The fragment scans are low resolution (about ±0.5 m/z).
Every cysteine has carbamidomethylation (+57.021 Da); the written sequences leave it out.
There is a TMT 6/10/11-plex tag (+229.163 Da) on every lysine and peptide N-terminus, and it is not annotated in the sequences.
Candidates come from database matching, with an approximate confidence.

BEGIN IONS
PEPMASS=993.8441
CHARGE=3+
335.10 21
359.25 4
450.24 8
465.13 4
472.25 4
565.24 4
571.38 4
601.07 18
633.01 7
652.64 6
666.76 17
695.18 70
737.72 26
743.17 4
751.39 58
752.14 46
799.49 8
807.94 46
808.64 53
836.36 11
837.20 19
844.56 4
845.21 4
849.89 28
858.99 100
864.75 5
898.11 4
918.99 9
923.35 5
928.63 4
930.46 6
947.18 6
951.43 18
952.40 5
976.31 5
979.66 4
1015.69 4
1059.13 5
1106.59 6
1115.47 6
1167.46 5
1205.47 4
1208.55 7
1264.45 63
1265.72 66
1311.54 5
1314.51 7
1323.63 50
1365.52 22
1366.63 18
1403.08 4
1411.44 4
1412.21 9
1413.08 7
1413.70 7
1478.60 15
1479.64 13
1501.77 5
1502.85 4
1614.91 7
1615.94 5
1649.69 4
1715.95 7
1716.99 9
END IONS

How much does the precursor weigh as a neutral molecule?
(m/z − 1.00728) × 3 = 2978.510 Da.

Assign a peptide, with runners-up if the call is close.
1) ELVKGTNMGILTPSESLGEDDCR (99%)

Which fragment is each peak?
mz,ion
335.10,y2
450.24,y3
565.24,y4
951.43,y8
1167.46,y10
1264.45,y11
633.01,y11^2+
1365.52,y12
1478.60,y13
837.20,y21^3+
359.25,b1
472.25,b2
571.38,b3
928.63,b4
601.07,b7^2+
666.76,b8^2+
695.18,b9^2+
1501.77,b10
1614.91,b11
807.94,b11^2+
1715.95,b12
858.99,b12^2+
1265.72,b20^2+
1323.63,b21^2+
1403.08,b22^2+
898.11,b13-18^2+
751.39,b10^2+ or y6
849.89,b12-18^2+ or b12-17^2+
952.40,y8 isotope
1366.63,y12 isotope
1479.64,y13 isotope
1502.85,b10 isotope
1615.94,b11 isotope
1716.99,b12 isotope

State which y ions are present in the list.
y2, y3, y4, y8, y10, y11, y12, y13 and y21.